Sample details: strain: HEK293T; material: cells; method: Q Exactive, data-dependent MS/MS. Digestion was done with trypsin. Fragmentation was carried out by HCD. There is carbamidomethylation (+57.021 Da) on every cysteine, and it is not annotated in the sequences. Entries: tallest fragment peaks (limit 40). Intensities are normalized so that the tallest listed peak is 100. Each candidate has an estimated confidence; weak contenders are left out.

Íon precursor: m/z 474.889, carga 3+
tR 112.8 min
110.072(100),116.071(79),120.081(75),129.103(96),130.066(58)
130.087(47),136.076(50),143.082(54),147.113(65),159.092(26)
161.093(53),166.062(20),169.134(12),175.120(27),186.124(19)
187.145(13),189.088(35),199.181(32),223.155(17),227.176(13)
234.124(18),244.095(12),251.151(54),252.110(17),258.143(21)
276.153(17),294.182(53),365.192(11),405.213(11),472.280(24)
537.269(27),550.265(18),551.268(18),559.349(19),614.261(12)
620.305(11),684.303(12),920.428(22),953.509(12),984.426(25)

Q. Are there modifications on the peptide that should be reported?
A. Modified: yes (oxidation on M7).

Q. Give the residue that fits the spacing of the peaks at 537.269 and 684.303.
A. They sit 147.034 apart, and that matches methionine (M) with oxidation (residue mass 147.035).

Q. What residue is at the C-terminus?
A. Lysine, K.

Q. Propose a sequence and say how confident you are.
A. STLHNWM[Oxidation]NEFK
Conf.: very strong, 99%

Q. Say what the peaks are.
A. 110.072 is imm(H) | 120.081 is imm(F) | 129.103 is y1-H2O | 130.087 is y1-NH3 | 147.113 is y1 | 159.092 is imm(W) | 161.093 is a2 | 189.088 is b2 | 223.155 is int LH-CO | 244.095 is int NE | 251.151 is int LH | 252.110 is int HN | 294.182 is y2 | 365.192 is int LHN | 405.213 is y3-H2O | 537.269 is y4 | 620.305 is y5-CH4SO | 684.303 is y5 | 920.428 is y7-CH4SO | 984.426 is y7

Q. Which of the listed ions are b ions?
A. b2.

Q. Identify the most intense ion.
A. That's imm(H) at m/z 110.072, in other words the immonium ion of histidine.

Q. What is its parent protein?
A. SWI/SNF-related matrix-associated actin-dependent regulator of chromatin subfamily A member 1 (SMARCA1, P28370), residues 242 to 252.

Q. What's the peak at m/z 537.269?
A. The peak at m/z 537.269 is the ion y4, which here means the last 4 residues (NEFK), charge 1+.